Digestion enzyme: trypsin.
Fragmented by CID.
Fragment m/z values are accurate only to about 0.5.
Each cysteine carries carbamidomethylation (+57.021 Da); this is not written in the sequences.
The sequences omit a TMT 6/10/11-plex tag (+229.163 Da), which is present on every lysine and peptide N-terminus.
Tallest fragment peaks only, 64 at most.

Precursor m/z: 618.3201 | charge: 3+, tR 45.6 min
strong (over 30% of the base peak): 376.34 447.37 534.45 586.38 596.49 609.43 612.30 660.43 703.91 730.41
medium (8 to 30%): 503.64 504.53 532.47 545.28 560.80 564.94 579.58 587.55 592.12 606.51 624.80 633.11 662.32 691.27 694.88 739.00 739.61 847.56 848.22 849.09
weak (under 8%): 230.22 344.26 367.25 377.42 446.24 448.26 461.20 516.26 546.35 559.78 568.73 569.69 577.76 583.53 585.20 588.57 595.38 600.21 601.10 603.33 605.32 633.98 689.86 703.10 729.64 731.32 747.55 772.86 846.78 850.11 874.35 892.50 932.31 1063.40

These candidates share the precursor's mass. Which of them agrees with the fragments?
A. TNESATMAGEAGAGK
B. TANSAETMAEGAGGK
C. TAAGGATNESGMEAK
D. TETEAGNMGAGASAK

D, i.e. TETEAGNMGAGASAK. b and y ions matched in the spectrum: 4 for A, 4 for B, 6 for C and 11 for D.

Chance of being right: 99%
Peak labels:
m/z 376.34: y1
m/z 377.42: y1 13C
m/z 447.37: y2
m/z 448.26: y2 13C
m/z 532.47: b8²⁺
m/z 534.45: y3
m/z 560.80: b9²⁺
m/z 596.49: b10²⁺
m/z 605.32: y4
m/z 612.30: precursor-H2O³⁺
m/z 624.80: b11²⁺
m/z 660.43: b12²⁺
m/z 662.32: y5
m/z 694.88: b13-H2O²⁺
m/z 703.91: b13²⁺
m/z 730.41: b14-H2O²⁺
m/z 739.61: b14²⁺
m/z 1063.40: b8